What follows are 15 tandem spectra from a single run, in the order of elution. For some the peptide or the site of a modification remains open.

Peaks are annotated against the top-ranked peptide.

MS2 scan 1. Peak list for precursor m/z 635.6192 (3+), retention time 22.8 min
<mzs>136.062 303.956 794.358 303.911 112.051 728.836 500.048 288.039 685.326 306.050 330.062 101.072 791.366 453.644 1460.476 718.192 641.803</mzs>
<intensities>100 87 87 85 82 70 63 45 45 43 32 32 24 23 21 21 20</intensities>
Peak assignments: 101.072 imm(Q), 641.803 y12++, 685.326 y13++, 728.836 y14++, 791.366 y7-NH3, 794.358 y15++
Top hit: TSQMSSQASTSSTSSDRR via the M+1 peak, probability 60%
Measured neutral mass: 1903.836 Da (M+1 peak)

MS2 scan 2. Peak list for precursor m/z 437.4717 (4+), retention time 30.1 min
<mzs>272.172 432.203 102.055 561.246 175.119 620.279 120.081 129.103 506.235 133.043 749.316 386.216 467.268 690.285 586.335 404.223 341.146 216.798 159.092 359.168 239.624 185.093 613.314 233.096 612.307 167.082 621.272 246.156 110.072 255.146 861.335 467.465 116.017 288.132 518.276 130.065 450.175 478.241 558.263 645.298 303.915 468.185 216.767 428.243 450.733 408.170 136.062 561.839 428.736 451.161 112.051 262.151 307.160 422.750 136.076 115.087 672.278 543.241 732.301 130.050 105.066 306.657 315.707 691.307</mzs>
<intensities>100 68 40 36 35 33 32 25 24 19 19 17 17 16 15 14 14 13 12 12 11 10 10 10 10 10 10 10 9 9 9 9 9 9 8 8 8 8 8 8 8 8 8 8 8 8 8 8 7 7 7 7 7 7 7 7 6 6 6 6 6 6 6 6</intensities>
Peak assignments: 102.055 imm(E), 129.103 b2++, 159.092 imm(W), 175.119 y1, 246.156 y2, 386.216 b7++, 404.223 y4, 450.733 b8++, 518.276 y5, 558.263 y6-NH3, 645.298 y7-NH3
Top hit: KKGAAWEEPSSGNGTAR via the M+1 peak, probability 90%
Modified residues: none
Formula: C73H116N24O26
Explained intensity: 20%
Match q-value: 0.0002
Measured neutral mass: 1745.858 Da (M+1 peak)

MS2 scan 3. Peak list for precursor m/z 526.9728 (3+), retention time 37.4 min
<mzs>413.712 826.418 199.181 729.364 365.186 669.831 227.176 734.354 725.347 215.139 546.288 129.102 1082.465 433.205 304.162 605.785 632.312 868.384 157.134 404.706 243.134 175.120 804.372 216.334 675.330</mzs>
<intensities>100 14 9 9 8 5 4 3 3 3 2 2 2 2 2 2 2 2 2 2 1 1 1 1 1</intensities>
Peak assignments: 175.120 y1, 304.162 b4++, 433.205 b3-H2O
Top hit: MYRRLGEALLLSR via the M+1 peak, probability 60%
Measured neutral mass: 1577.897 Da (M+1 peak)

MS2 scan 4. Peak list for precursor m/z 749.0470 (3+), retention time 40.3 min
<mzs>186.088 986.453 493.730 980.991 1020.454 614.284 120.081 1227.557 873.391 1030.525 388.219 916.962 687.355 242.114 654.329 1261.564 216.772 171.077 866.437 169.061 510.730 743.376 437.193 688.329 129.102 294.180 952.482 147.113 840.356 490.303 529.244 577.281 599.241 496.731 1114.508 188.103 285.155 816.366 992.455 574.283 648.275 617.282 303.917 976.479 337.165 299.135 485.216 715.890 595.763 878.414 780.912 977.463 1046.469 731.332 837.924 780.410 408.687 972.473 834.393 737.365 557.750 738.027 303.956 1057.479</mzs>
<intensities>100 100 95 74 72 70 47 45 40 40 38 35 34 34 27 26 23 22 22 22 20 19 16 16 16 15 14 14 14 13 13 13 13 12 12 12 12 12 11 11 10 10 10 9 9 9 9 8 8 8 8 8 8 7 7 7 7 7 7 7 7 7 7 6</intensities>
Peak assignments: 120.081 imm(F), 129.102 y1-H2O, 147.113 y1, 169.061 b2-NH3, 186.088 b2, 285.155 b3, 294.180 y2, 490.303 y4, 654.329 b13-H2O++, 687.355 y20+++, 715.890 y13++, 743.376 p-NH3+++, 780.410 y14++, 780.912 y14++ isotope, 834.393 b17-NH3++, 837.924 y15++, 866.437 y16++, 878.414 b18++, 916.962 y17++, 952.482 y18++, 972.473 y19-NH3++, 976.479 b20++, 980.991 y19++, 1030.525 y20++
Top hit: GQVGATGN(+0.98)EKRPESQGSAPVFK, probability 95%
Modified residues: deamidation on N8
Formula: C95H153N29O34
Explained intensity: 40%
Measured neutral mass: 2244.119 Da

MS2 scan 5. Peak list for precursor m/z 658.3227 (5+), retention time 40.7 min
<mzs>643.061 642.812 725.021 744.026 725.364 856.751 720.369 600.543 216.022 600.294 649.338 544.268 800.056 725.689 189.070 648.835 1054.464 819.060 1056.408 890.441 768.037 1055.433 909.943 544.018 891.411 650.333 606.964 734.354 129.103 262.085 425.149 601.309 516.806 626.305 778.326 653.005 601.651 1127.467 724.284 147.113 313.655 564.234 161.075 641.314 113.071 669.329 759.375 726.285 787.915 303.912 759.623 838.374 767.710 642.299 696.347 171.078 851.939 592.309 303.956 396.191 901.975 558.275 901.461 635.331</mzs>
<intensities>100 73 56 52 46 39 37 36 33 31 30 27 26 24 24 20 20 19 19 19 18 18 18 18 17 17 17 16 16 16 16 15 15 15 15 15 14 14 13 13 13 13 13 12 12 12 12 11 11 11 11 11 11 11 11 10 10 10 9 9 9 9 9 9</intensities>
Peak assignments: 129.103 a2, 313.655 y6++, 396.191 int P(+15.99)GPAG, 592.309 b7, 606.964 y18+++, 626.305 y6, 649.338 b8, 696.347 y14++, 720.369 b9, 725.021 y22+++, 744.026 y23+++, 767.710 y24+++, 768.037 y24+++ isotope, 800.056 y25+++, 819.060 y26+++, 856.751 y27+++, 890.441 b11, 909.943 y18++
Top hit: VGPP(+15.99)GPAGAP(+15.99)GPAGPAGEP(+15.99)GKEGPP(+15.99)GLRGDP(+15.99)GSHGR, probability 35%
Measured neutral mass: 3286.577 Da

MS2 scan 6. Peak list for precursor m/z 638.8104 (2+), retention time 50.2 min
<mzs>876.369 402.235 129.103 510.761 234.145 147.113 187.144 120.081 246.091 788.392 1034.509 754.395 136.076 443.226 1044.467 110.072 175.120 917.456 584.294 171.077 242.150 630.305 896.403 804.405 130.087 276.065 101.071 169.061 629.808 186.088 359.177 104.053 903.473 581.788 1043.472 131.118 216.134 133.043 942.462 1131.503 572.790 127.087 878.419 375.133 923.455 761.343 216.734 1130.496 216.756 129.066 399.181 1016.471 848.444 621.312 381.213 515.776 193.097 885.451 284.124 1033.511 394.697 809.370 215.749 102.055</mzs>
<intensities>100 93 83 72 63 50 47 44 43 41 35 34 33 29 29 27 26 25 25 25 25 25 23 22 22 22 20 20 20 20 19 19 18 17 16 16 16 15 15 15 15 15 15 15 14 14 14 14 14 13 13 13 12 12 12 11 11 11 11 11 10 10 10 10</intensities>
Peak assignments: 120.081 imm(F), 129.103 y1-H2O, 130.087 y1-NH3, 147.113 y1, 216.134 y2-H2O, 234.145 y2, 381.213 y3, 399.181 b3, 629.808 p-H2O++, 630.305 p-H2O++ isotope, 809.370 b8, 896.403 b9, 1043.472 b10, 1130.496 b11, 1131.503 b11 isotope
Top hit: C(+39.99)VRPAGNASFSK, probability 40%
Measured neutral mass: 1275.606 Da

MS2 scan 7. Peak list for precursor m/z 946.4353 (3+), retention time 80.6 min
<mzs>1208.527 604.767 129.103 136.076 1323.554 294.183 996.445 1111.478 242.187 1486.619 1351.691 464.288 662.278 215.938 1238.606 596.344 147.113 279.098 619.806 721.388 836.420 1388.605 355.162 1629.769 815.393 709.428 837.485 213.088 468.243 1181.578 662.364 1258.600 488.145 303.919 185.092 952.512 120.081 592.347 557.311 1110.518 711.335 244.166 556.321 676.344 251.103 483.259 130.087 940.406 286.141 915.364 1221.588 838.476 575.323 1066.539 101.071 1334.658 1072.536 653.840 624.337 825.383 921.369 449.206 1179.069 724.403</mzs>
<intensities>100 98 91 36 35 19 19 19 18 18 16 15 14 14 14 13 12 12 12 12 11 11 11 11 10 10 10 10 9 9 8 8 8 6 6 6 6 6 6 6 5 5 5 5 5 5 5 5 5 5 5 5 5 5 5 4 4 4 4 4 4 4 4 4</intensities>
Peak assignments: 101.071 imm(Q), 120.081 imm(F), 129.103 y1-H2O, 130.087 y1-NH3, 136.076 imm(Y), 147.113 y1, 185.092 int DP-CO, 213.088 int DP, 242.187 b2, 251.103 int YD-CO, 279.098 int YD, 286.141 int DGL, 294.183 y2, 355.162 int PEGA, 449.206 int DGLY, 464.288 y4, 468.243 b9-NH3++, 488.145 int DPDC(+57.02), 575.323 y5-NH3, 592.347 y5, 596.344 b6, 604.767 y10++, 619.806 b12++, 662.278 y11++, 676.344 b13++, 709.428 b7, 721.388 y6, 815.393 b15++, 836.420 y7, 837.485 b8, 952.512 b9, 996.445 y8, 1111.478 y9, 1181.578 b11, 1208.527 y10, 1221.588 b12-NH3, 1238.606 b12, 1323.554 y11, 1334.658 b13-NH3, 1351.691 b13, 1486.619 y12, 1629.769 b15
Top hit: IKPEGAIQN(+0.98)NDGLYDPDC(+57.02)DEQGLFK, probability 85%; IKPEGAIQNN(+0.98)DGLYDPDC(+57.02)DEQGLFK, probability 5%
Modified residues: deamidation on N9 and carbamidomethylation on C18
Formula: C122H185N31O45S
Explained intensity: 85%
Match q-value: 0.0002
Measured neutral mass: 2836.284 Da

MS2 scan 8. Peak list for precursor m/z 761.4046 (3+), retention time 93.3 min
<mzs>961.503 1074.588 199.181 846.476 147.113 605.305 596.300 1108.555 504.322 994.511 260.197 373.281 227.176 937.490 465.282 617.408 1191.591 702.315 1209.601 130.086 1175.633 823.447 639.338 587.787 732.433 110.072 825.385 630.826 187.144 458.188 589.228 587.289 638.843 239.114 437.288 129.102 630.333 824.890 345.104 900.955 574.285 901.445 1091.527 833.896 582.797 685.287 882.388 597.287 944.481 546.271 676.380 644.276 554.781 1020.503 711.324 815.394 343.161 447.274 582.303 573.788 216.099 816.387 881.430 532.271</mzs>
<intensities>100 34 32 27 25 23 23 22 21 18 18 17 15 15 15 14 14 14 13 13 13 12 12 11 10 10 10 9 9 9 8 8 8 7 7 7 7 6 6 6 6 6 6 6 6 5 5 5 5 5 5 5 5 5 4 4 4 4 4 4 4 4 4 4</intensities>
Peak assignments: 110.072 imm(H), 129.102 y1-H2O, 130.086 y1-NH3, 147.113 y1, 546.271 b9-NH3++, 554.781 b9++, 589.228 b5, 685.287 b6-NH3, 702.315 b6, 815.394 b7, 1091.527 b9-NH3, 1108.555 b9
Top hit: FPDNDLLRHLRLVTQ(+0.98)DAEK via the M+1 peak, probability 45%; FPDNDLLRHLRLVTQDAEK via the M+2 peak, probability 10%
Measured neutral mass: 2281.192 Da (M+1 peak)

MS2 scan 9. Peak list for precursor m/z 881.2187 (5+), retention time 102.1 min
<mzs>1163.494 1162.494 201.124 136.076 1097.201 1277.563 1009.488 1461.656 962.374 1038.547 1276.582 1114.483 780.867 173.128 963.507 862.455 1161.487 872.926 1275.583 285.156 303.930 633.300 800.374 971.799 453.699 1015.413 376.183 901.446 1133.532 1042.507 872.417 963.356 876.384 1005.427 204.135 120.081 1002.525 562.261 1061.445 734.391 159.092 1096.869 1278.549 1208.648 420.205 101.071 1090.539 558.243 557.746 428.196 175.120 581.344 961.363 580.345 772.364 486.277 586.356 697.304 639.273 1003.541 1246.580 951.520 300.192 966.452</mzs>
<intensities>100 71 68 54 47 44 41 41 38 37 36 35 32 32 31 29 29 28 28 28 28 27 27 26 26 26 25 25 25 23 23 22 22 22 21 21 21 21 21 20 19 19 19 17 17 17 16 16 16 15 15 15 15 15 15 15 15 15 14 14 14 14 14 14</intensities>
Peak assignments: 101.071 imm(Q), 120.081 imm(F), 136.076 imm(Y), 159.092 imm(W), 204.135 y2, 376.183 y4, 428.196 b7++, 557.746 b9++, 558.243 y10-H2O++, 562.261 y5, 633.300 y6, 639.273 b10++, 697.304 b5, 772.364 b13-NH3++, 780.867 b13++, 876.384 y8, 971.799 y26+++, 1005.427 y9, 1009.488 y27+++, 1015.413 b8, 1042.507 y28+++, 1090.539 b28+++, 1096.869 y29+++, 1097.201 y29+++ isotope, 1114.483 b9, 1246.580 y11
Top hit: RFDFMGTC(+57.02)VYVLAQTC(+57.02)GNRPGLHQFTVLQENEAWGN(+0.98)GK, probability 85%
Modified residues: carbamidomethylation on C8, carbamidomethylation on C16 and deamidation on N36
Formula: C193H289N55O58S3
Explained intensity: 36%
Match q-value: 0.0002
Measured neutral mass: 4401.057 Da

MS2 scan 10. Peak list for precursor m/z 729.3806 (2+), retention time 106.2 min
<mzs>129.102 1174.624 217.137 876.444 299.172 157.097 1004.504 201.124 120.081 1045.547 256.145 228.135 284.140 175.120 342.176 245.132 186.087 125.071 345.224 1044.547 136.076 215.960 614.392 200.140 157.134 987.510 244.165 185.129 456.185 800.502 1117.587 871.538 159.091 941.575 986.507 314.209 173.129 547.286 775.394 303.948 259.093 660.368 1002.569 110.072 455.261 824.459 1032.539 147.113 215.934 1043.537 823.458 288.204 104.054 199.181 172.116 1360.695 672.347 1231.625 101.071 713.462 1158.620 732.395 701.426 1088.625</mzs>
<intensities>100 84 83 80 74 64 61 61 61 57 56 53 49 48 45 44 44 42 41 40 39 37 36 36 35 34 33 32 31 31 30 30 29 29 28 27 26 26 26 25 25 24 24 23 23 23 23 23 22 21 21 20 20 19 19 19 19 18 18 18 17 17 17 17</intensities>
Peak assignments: 101.071 imm(Q), 104.054 imm(M), 159.091 imm(W), 175.120 y1, 256.145 a2, 284.140 b2, 456.185 b4, 672.347 y12-NH3++, 713.462 y6, 800.502 y7, 871.538 y8, 1002.569 y9, 1117.587 y10, 1174.624 y11, 1360.695 y12
Top hit: PWGDMASLALLQR, probability 99%
Modified residues: none
Formula: C65H104N18O18S
Explained intensity: 22%
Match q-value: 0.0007
Measured neutral mass: 1456.747 Da
Termini: one end was not made by the enzyme

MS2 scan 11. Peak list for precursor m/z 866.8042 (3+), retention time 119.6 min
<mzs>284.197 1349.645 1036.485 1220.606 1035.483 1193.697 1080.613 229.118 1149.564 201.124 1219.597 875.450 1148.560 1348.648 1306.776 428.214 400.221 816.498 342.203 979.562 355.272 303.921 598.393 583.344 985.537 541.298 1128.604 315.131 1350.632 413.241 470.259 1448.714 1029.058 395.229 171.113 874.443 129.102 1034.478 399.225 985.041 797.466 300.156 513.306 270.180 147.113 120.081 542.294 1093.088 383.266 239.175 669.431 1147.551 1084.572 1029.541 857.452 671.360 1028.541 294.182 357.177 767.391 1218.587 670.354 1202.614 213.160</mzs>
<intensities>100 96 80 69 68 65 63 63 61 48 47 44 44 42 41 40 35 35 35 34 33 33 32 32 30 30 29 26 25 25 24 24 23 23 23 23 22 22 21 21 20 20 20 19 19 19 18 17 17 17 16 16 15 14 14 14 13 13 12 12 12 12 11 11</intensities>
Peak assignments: 120.081 imm(F), 129.102 y1-H2O, 147.113 y1, 201.124 a2, 229.118 b2, 342.203 b3, 395.229 b4-H2O, 413.241 b4, 513.306 a5, 541.298 b5, 985.041 y18++, 985.537 y18++ isotope
Top hit: DILAQSPAAEPLKNIGILFEEAEK via the M+2 peak, probability 75%; DILAQSPAAEPLKN(+0.98)IGILFEEAEK via the M+1 peak, probability 10%
Measured neutral mass: 2597.391 Da (M+2 peak)

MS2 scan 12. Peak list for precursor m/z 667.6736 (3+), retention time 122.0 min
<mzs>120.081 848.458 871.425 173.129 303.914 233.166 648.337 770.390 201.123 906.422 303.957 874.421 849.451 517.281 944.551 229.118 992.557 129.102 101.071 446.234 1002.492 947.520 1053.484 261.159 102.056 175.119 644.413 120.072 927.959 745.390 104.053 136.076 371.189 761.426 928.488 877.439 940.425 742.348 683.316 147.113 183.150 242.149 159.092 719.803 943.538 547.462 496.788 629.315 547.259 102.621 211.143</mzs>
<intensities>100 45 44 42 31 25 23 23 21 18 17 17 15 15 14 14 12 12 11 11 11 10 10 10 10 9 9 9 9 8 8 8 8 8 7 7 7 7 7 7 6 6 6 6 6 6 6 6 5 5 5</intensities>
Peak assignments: 101.071 imm(Q), 102.056 imm(E), 104.053 imm(M), 120.081 imm(F), 129.102 y1-H2O, 147.113 y1, 648.337 b6, 761.426 y6, 848.458 y7, 906.422 b8, 947.520 y8, 1053.484 b9
Top hit: DGKISFEEFVSLMQELK via the M+1 peak, probability 90%
Modified residues: none
Formula: C90H142N20O29S
Explained intensity: 35%
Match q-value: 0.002
Measured neutral mass: 1999.999 Da (M+1 peak)

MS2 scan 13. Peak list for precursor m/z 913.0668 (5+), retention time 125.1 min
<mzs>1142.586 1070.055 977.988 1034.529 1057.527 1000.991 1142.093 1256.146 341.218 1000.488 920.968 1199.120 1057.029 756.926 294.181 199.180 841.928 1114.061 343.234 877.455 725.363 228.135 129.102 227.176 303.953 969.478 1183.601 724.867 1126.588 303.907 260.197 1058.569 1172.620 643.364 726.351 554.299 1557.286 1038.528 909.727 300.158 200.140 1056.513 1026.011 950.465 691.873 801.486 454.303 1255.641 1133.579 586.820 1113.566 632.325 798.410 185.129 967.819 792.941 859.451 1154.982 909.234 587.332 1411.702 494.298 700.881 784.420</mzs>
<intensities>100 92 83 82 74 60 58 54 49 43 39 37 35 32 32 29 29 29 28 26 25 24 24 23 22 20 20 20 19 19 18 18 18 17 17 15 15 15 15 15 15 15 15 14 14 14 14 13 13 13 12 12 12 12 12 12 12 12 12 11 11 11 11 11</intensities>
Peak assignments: no ion series assigned
Top hit: unidentified
Measured neutral mass: 4560.298 Da

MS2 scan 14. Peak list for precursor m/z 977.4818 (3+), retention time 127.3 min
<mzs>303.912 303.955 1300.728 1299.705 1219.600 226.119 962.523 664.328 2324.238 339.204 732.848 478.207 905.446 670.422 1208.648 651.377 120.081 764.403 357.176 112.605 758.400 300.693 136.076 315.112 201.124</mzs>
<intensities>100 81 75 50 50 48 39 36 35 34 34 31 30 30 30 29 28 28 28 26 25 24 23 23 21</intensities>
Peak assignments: 120.081 imm(F), 136.076 imm(Y), 478.207 y4, 732.848 b13++, 758.400 b7, 905.446 y8, 1219.600 y11
Top hit: TAMVELINKDYADFVNLSTNLVGMDR via the M+1 peak, probability 45%; TAMVELIN(+0.98)KDYADFVNLSTNLVGMDR, probability 15%
Measured neutral mass: 2929.424 Da (M+1 peak)

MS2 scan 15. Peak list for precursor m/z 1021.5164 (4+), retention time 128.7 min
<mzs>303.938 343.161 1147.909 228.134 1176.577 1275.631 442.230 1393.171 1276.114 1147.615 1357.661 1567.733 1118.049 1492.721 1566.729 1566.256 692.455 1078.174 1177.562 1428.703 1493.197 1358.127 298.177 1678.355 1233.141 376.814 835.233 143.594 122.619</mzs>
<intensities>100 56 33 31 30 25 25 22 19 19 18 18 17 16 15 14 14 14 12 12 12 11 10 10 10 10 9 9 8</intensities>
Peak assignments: 228.134 b2, 298.177 int ISP, 343.161 b3, 442.230 b4, 1118.049 y19++, 1176.577 y31+++, 1275.631 y22++, 1492.721 y26++, 1566.256 y27++
Top hit: VQDVISPIVFEAAYSLDEHVMGEEDRELPDLTPVLR via the M+1 peak, probability 35%
Measured neutral mass: 4082.036 Da (M+1 peak)

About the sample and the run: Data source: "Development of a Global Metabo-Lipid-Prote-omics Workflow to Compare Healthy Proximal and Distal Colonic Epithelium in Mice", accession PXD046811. Sampled organism(s): Mus musculus. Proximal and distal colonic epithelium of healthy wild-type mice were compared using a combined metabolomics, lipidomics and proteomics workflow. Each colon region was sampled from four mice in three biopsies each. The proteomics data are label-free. Digestion protease: trypsin. Precursors were fragmented using HCD; instrument: Q Exactive HF-X.